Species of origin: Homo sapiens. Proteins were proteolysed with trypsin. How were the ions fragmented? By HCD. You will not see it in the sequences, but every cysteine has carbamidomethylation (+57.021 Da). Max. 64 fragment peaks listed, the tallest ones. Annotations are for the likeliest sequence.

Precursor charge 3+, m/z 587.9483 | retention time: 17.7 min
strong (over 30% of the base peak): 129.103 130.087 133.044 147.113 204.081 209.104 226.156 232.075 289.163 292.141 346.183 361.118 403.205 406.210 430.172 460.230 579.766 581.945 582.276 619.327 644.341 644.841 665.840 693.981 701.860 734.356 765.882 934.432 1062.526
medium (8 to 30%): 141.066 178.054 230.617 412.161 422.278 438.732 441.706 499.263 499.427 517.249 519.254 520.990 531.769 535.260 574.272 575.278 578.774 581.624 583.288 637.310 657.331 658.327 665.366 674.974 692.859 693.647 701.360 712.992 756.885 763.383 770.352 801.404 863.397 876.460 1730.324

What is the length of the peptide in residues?
15 residues in total.

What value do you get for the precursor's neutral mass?
Result 1760.823 Da; calc: (m/z − 1.00728) × 3.

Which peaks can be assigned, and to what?
147.113 → y1+
406.210 → y3+
619.327 → y5+
734.356 → y6+
863.397 → y7+
934.432 → y8+
1062.526 → y9+
531.769 → y9++
644.341 → y11++
701.360 → y12++
765.882 → y13++
801.404 → y14++
232.075 → b2+
361.118 → b3+
129.103 → y1-H2O+
130.087 → y1-NH3+
756.885 → y13-H2O++
441.706 → b8-NH3++
133.044 → a1+
204.081 → a2+
581.945 → p-H2O+++
582.276 → p-NH3+++
226.156 → PK internal
644.841 → y11++ isotope

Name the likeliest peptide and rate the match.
{"CAENPKKAEDNVCVK": "99%"}

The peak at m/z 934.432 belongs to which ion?
m/z 934.432, ion y8+, the last 8 residues (AEDNVCVK), charge 1+.

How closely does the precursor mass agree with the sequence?
The theoretical m/z is 587.9468, which gives an error of +2.6 ppm.

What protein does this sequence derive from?
Proliferation marker protein Ki-67 (MKI67, P46013), residues 3229 to 3243.